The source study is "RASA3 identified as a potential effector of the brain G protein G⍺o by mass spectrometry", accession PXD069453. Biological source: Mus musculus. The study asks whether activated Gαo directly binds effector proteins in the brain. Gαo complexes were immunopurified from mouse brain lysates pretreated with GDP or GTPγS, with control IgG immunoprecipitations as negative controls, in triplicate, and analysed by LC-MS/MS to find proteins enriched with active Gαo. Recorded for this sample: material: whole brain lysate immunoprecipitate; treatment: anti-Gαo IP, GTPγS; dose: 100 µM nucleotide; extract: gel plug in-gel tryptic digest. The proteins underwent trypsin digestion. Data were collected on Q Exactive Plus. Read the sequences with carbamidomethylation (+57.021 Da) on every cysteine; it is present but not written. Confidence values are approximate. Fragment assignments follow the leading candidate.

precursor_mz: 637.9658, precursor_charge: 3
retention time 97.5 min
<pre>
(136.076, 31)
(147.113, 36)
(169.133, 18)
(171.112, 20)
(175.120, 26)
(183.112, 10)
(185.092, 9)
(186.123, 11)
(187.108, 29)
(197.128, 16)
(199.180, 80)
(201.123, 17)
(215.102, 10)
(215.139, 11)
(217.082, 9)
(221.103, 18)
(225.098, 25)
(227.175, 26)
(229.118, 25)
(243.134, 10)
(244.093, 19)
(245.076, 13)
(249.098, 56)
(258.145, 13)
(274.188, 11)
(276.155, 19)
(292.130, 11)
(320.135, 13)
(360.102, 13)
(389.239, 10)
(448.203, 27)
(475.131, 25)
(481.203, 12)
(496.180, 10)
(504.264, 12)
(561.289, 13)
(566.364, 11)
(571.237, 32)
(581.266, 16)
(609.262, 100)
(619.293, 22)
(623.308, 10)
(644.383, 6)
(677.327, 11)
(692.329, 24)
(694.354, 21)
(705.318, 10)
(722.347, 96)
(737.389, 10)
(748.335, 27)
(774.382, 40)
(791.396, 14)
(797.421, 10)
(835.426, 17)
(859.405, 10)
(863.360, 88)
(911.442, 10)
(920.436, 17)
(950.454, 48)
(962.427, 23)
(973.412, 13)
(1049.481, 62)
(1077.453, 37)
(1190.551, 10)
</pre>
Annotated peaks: 147.113 [y1], 187.108 [int. DV-CO], 199.180 [int. IL-CO], 201.123 [a2], 215.102 [int. DV], 215.139 [int. IE-CO], 217.082 [int. DE-CO], 227.175 [int. IL], 229.118 [b2], 243.134 [int. IE], 244.093 [int. DGA], 245.076 [int. DE], 258.145 [y2-H2O], 276.155 [y2], 360.102 [int. DED], 389.239 [y3], 475.131 [int. DEDD], 481.203 [b4], 504.264 [y4], 581.266 [a6], 609.262 [b6], 619.293 [y5], 694.354 [a7], 722.347 [b7], 748.335 [y6], 835.426 [b8], 863.360 [y7], 950.454 [b9], 962.427 [y8], 1077.453 [y9]
Likeliest peptide: LDHDGAILDVDEDDIEK (99%)
Formula: C80H126N20O34 | Theoretical neutral mass: 1910.8745 Da | Error: +0.5 ppm | Intensity explained: 58% | Bonds covered: 13 of 16 | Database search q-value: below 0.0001 | From protein: Unconventional myosin-XVIIIa (Myo18a, Q9JMH9) | Residues: 382-398 | Residues the ladder does not order: L1-D2, H3-D4, G5-A6